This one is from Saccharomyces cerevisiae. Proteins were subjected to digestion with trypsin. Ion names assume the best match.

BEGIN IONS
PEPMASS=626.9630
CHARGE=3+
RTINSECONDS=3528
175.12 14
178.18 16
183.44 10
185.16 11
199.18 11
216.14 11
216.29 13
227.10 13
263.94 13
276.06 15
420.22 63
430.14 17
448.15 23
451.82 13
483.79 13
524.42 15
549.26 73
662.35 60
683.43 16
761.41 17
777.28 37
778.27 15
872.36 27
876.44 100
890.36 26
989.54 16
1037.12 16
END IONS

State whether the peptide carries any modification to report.
Yes. On the peptide: carbamidomethylation on C1.

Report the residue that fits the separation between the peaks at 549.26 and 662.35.
gap=113.09; residue=leucine or isoleucine (L/I); residue mass=113.08

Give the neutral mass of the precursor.
Result 1877.867 Da; calc: (m/z − 1.00728) × 3.

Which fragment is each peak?
y1 at 175.12; b2 at 276.06; y4 at 420.22; b4-H2O at 430.14; b4 at 448.15; y5 at 549.26; y6 at 662.35; b7 at 777.28; y8 at 876.44; b8 at 890.36; y9 at 989.54

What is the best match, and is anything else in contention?
1) C(+57.02)DATVDDLIDVLEASSR, probability 0.99

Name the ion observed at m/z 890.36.
The peak at m/z 890.36 comes from b8, that is, the first 8 residues (CDATVDDL), charge 1+.

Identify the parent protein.
Ribosome-interacting GTPase 1 (RBG1, P39729), residues 224 to 240.